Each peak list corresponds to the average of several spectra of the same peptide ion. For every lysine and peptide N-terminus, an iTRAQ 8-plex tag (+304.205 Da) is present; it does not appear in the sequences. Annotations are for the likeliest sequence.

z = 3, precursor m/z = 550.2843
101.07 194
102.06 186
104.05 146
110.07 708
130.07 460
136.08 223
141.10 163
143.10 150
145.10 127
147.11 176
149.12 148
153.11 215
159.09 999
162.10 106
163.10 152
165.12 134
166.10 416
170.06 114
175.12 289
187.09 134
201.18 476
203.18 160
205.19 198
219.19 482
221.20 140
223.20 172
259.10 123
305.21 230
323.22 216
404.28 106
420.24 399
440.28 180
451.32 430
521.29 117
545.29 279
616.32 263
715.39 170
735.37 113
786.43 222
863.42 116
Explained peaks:
y1	175.12
y4	545.29
y5	616.32
y6	715.39
y7	786.43
b1	420.24
b3	735.37
b4	863.42
a2	521.29
Imm-Q	101.07
Imm-E	102.06
Imm-W	159.09
whole tag	305.21
Potential peptides:
  DEWQAVAPSWR: 99%
PTMs: only the fixed ones
Bonds covered: 7 of 10
Protein match: Phenylalanine--tRNA ligase beta subunit (pheT, P07395)
Protein's organism: Escherichia coli

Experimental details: This sample is of Escherichia coli origin. Ion dissociation was performed by HCD.